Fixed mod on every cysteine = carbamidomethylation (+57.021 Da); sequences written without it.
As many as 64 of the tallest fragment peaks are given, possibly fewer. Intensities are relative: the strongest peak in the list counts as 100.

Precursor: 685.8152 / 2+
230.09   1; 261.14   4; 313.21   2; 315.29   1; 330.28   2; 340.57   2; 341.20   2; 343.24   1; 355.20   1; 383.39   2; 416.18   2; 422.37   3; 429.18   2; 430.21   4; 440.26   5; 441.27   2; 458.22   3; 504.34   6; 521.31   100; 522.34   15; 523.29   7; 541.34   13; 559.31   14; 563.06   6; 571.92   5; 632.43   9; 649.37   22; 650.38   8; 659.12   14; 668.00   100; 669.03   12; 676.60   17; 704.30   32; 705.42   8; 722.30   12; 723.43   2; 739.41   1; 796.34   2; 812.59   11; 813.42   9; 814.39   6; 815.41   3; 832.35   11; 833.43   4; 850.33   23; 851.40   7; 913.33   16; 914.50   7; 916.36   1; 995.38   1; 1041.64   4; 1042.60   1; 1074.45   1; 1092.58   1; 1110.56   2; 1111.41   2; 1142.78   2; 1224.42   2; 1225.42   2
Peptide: [Acetyl]-ADTQTYQPYNK [fairly confident, 85%]
Mods: acetylation on the N-terminus; Chemical formula: C60H87N15O22; Share of listed intensity explained: 63%; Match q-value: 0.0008; Protein match: Enhancer of rudimentary homolog (ERH, P84090); Position in protein: 74-84; Organism: Homo sapiens; Measured neutral mass: 1369.616 Da; Residues the ladder does not order: A1-D2, P8-Y9
Peak identities: 261.14 y2; 521.31 y4; 649.37 y5; 812.59 y6; 913.33 y7; 1041.64 y8; 571.92 y9++; 330.28 b3; 458.22 b4; 559.31 b5; 722.30 b6; 850.33 b7; 1224.42 b10; 504.34 y4-NH3; 632.43 y5-NH3; 440.26 b4-H2O; 541.34 b5-H2O; 704.30 b6-H2O; 832.35 b7-H2O; 430.21 a4; 676.60 parent-H2O++; 522.34 y4 isotope; 650.38 y5 isotope; 723.43 b6 isotope; 851.40 b7 isotope; 914.50 y7 isotope; 1042.60 y8 isotope; 1225.42 b10 isotope

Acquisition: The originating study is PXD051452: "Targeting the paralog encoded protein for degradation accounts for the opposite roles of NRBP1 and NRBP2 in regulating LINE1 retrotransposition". Sample origin: Homo sapiens. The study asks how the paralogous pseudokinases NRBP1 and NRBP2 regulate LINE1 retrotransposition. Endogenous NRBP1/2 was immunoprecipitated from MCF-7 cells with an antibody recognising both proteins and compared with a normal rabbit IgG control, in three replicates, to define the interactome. The sample: strain: MCF-7; material: cells; extract: immunoprecipitate, in-gel trypsin digest. Protease: trypsin. Fragment tolerance: 0.5 m/z.